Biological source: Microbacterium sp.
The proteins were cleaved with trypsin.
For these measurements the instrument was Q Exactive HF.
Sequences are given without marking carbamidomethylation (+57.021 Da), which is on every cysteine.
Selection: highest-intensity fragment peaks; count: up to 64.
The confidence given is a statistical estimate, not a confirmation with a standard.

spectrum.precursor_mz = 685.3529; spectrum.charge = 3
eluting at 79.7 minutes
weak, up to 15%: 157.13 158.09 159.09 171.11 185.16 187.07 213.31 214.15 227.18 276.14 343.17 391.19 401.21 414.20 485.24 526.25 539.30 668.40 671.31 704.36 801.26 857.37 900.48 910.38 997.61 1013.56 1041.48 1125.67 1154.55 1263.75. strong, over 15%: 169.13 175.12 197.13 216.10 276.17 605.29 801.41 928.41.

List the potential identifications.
{"SPSAAAGEGEALLVPVVDDTR": 0.99}

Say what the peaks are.
158.09 [y1-NH3]; 169.13 [internal-VP-CO]; 175.12 [y1]; 187.07 [internal-GE]; 197.13 [internal-VP]; 227.18 [internal-LL]; 276.17 [y2]; 391.19 [y3]; 401.21 [y7²⁺]; 414.20 [b5]; 485.24 [b6]; 526.25 [internal-PVVDD]; 605.29 [y5]; 671.31 [b8]; 704.36 [y6]; 801.41 [y7]; 857.37 [b10]; 900.48 [y8]; 910.38 [b11-H2O]; 928.41 [b11]; 1013.56 [y9]; 1041.48 [b12]; 1154.55 [b13]